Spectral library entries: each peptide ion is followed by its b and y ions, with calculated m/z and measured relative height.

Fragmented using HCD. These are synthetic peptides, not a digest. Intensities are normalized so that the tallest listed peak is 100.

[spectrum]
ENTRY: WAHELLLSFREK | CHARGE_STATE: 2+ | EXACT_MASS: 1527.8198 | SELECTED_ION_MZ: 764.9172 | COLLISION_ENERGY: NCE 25
MZ	Relative	ion
147.113	2	y1
276.155	3	y2
395.183	16	b3
432.257	3	y3
524.225	14	b4
579.325	6	y4
627.343	6	b10^2
636.359	100	y10^2
637.309	19	b5
666.357	26	y5
671.878	15	y11^2
691.864	9	b11^2
750.393	18	b6
779.441	21	y6
863.477	13	b7
892.525	22	y7
950.509	3	b8
1005.609	20	y8
1134.652	20	y9
1253.679	2	b10
1271.711	4	y10

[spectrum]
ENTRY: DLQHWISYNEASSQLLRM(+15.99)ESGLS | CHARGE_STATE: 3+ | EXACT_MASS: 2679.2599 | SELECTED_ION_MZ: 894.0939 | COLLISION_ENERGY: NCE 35
MZ	Relative	ion
106.050	22	y1
110.071	52	imm. H
219.134	35	y2
229.118	24	b2
276.155	4	y3
357.177	7	b3
363.187	9	y4
440.719	5	b7^2
494.236	69	b4
511.271	4	y9^2
579.272	15	b9^2
643.794	57	b10^2
662.332	10	y12^2
679.312	14	b11^2
680.315	88	b5
722.828	12	b12^2
793.399	100	b6
795.367	31	y7
880.431	33	b7
886.916	9	b15^2
908.451	16	y8
943.458	5	b16^2
1021.535	39	y9
1043.495	17	b8
1095.026	7	b18^2
1149.593	9	y10
1157.537	16	b9
1159.547	17	b19^2
1231.574	48	b21^2
1286.580	15	b10
1323.657	6	y12
1357.617	9	b11

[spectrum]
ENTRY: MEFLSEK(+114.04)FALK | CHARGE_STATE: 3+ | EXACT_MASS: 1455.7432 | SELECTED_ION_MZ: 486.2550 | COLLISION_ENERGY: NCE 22
MZ	Relative	ion
147.113	23	y1
260.197	15	y2
261.090	45	b2
331.234	12	y3
360.724	9	y5^2
408.159	17	b3
425.245	3	y6^2
468.761	23	y7^2
478.302	27	y4
490.231	5	b7^2
521.243	9	b4
525.303	18	y8^2
598.837	100	y9^2
608.275	4	b5
655.826	4	b10^2
663.359	62	y10^2
720.440	12	y5
737.317	2	b6
849.483	7	y6
936.515	21	y7
1049.599	4	y8
1197.561	2	b9

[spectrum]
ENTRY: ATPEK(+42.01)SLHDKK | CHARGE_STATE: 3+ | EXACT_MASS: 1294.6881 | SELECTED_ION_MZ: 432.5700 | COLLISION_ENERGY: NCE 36
MZ	Relative	ion
147.113	100	y1
173.092	63	b2
275.208	97	y2
390.235	22	y3
449.261	9	y7^2
513.783	7	y8^2
527.294	37	y4
562.309	39	y9^2
640.378	18	y5
727.410	34	y6
897.515	27	y7
1026.558	33	y8

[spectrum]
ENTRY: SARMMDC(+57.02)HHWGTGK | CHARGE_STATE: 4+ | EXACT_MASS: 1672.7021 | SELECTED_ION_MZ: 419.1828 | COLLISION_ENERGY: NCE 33
MZ	Relative	ion
147.113	42	y1
158.092	24	b3^2
159.076	20	b2
204.134	55	y2
223.613	6	b4^2
274.645	3	y5^2
305.182	29	y3
315.178	100	b3
328.149	15	y8^3
343.174	30	y6^2
362.203	66	y4
411.704	30	y7^2
438.176	5	b10^3
446.218	44	b4
457.183	5	b11^3
491.719	31	y8^2
495.191	5	b8^2
505.885	10	y12^3
509.873	5	b13^3
529.564	33	y13^3
548.283	62	y5
549.233	17	y9^2
563.721	18	b9^2
577.258	12	b5
614.753	6	y10^2
656.760	3	b10^2
680.273	3	y11^2
685.342	40	y6
692.285	66	b6
822.401	8	y7
852.316	11	b7
989.375	26	b8
1097.458	3	y9

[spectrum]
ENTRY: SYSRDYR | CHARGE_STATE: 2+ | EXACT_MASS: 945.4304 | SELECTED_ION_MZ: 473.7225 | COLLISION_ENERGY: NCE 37
MZ	Relative	ion
175.119	20	y1
251.103	11	b2
338.182	100	y2
348.675	2	y5^2
453.209	5	y3
494.236	10	b4
609.263	43	b5
772.326	2	b6

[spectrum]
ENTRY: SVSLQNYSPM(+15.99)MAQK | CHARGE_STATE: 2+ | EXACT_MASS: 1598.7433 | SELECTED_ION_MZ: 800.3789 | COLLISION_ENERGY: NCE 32
MZ	Relative	ion
147.113	21	y1
187.108	57	b2
274.140	65	b3
275.171	15	y2
346.208	28	y3
387.224	8	b4
477.249	24	y4
515.282	4	b5
607.271	4	y10^2
624.284	6	y5
629.325	6	b6
721.337	100	y6
792.389	7	b7
808.369	81	y7
879.421	2	b8
971.432	42	y8
1085.475	56	y9
1213.534	18	y10
1326.618	4	y11
1413.650	8	y12

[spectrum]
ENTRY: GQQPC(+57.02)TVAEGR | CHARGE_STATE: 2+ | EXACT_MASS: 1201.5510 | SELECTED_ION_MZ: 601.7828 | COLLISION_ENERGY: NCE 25
MZ	Relative	ion
186.087	29	b2
232.140	6	y2
314.146	31	b3
361.183	3	y3
396.687	2	y7^2
432.220	12	y4
445.213	19	y8^2
509.243	15	y9^2
531.289	4	y5
632.336	3	y6
771.345	2	b7
792.367	3	y7
889.420	100	y8
1017.478	10	y9

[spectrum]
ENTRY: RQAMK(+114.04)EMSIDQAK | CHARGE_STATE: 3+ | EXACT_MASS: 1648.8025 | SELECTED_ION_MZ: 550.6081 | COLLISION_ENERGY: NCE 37
MZ	Relative	ion
147.113	19	y1
218.150	22	y2
285.167	13	b2
346.208	21	y3
356.204	35	b3
365.195	5	b5^2
429.716	3	b6^2
461.235	46	y4
487.245	100	b4
574.320	27	y5
661.352	72	y6
729.382	10	b5
792.392	36	y7
858.425	12	b6
921.435	17	y8
1076.498	2	b8

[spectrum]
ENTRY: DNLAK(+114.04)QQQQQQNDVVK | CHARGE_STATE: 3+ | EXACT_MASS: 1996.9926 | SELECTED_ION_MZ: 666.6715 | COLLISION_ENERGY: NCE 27
MZ	Relative	ion
147.113	11	y1
230.077	100	b2
246.181	13	y2
343.161	35	b3
345.250	6	y3
414.198	12	b4
415.722	2	y7^2
456.730	3	b7^2
460.277	6	y4
479.751	3	y8^2
520.760	4	b8^2
543.781	2	y9^2
574.320	15	y5
584.789	2	b9^2
607.810	4	y10^2
656.336	9	b5
671.839	7	y11^2
702.378	27	y6
712.847	2	b11^2
784.395	19	b6
792.908	67	y12^2
828.427	82	y13^2
830.437	33	y7
884.969	27	y14^2
912.453	5	b7
958.495	28	y8
1040.512	3	b8
1086.554	12	y9
1214.612	10	y10
1342.671	7	y11

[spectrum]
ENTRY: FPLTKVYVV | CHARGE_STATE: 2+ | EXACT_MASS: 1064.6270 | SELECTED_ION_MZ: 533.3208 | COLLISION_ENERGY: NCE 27
MZ	Relative	ion
118.086	14	y1
217.155	12	y2
245.128	20	b2
358.213	5	b3
380.218	1	y3
425.247	8	b7^2
459.260	4	b4
459.787	100	y8^2
474.781	21	b8^2
587.355	3	b5
607.381	5	y5
686.424	10	b6
708.429	19	y6
821.513	33	y7
849.487	17	b7
918.566	15	y8
948.555	18	b8

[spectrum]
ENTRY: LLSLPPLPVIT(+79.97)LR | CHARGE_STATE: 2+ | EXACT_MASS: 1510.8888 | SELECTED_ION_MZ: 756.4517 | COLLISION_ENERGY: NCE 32
MZ	Relative	ion
175.119	11	y1
227.175	84	b2
288.203	30	y2
314.207	91	b3
389.715	7	y6^2
427.292	6	b4
469.217	4	y3
524.344	3	b5
543.310	100	y9^2
582.301	4	y4
778.422	30	y6
831.534	3	b8
1085.612	89	y9
1285.728	10	y11

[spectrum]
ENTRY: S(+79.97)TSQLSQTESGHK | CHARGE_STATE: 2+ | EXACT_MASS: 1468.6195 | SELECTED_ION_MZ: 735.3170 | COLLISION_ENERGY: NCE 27
MZ	Relative	ion
147.113	6	y1
269.053	8	b2
284.172	5	y2
341.193	6	y3
356.085	2	b3
428.225	17	y4
437.207	1	y8^2
484.144	12	b4
493.749	2	y9^2
557.268	9	y5
557.778	16	y10^2
597.228	10	b5
601.294	34	y11^2
651.818	10	y12^2
658.315	22	y6
786.374	18	y7
873.406	100	y8
986.490	49	y9
1114.549	18	y10
1201.581	3	y11
1323.521	2	b12